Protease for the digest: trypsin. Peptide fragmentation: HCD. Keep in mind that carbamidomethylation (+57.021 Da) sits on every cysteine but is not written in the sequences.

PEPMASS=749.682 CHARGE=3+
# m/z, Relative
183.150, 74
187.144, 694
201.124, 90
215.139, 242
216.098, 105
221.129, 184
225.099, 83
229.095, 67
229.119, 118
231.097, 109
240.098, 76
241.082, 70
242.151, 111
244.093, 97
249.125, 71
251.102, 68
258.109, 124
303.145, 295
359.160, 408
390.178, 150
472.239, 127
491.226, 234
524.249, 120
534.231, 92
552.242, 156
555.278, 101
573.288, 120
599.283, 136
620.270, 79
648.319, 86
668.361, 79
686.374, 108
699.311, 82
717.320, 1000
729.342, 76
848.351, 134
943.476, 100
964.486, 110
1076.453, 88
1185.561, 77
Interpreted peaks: 717.320 = y6, 187.144 = a2, 359.160 = y6²⁺, 303.145 = y2, 215.139 = b2, 491.226 = y4, 552.242 = internal PETSH, 390.178 = y3, 472.239 = internal ITEQ, 258.109 = internal EQ, 573.288 = b5, 229.119 = internal EV, 242.151 = internal QI, 231.097 = internal TE, 686.374 = b6, 216.098 = internal EN-CO, 555.278 = b5-H2O, 943.476 = b8, 244.093 = internal EN, 201.124 = internal EV-CO, 1076.453 = y9, 225.099 = internal SH, 699.311 = y6-H2O, 620.270 = y5, 668.361 = b6-H2O, 240.098 = internal EQ-H2O, 229.095 = internal NN
Top hit: TITEQIQEVENNMPETSHF
Confidence: 0.99
Modifications: none; Share of listed intensity explained: 80%; Bonds covered: 10 of 18; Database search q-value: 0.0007; Neutral mass: 2246.024 Da; Cleavage: one end was not made by the enzyme; Residues the ladder does not order: T1-I2, T3-Q5, Q7-E8, V9-E10, N11-M13, H18-F19